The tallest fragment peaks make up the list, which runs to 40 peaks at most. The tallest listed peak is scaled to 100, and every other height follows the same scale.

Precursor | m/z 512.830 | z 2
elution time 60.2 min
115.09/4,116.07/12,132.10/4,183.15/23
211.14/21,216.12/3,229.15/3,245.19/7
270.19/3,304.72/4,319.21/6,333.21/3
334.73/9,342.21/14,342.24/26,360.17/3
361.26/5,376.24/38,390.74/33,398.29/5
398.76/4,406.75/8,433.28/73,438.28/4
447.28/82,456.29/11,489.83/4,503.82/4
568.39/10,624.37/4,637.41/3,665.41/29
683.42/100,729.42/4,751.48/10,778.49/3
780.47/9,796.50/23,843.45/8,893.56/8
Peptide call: RIKIGDPLL
ID confidence: 90%
Other possibilities: LRKGEVLPL (5%)
Cleavages seen: 6 of 8 | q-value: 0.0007 | Protein: 4-trimethylaminobutyraldehyde dehydrogenase (ALDH9A1, P49189) | Location: 314-322 | Residues the ladder does not order: R1-I2, I4-G5
Peak identities under the best match: 132.10: y1, 183.15: int(PL-CO), 211.14: int(PL), 245.19: y2, 270.19: b2, 333.21: b6-H2O²⁺, 342.21: b6²⁺, 342.24: y3, 390.74: b7²⁺, 398.29: b3, 438.28: b8-H2O²⁺, 447.28: b8²⁺, 503.82: prec-H2O²⁺, 568.39: b5, 665.41: b6-H2O, 683.42: b6, 780.47: b7, 893.56: b8

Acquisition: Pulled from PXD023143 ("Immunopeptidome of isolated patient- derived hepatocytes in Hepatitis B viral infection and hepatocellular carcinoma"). The sample under study is from Homo sapiens. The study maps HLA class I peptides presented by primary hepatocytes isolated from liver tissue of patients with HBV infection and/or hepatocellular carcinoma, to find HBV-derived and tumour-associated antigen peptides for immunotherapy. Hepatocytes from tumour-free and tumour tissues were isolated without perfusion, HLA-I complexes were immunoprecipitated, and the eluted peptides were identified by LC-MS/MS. Recorded for this sample: extract: HLA-I bound peptides (immunoprecipitation). No protease step here; the peptides were measured undigested. Fragmentation was carried out by HCD, with Orbitrap Fusion Lumos as the instrument.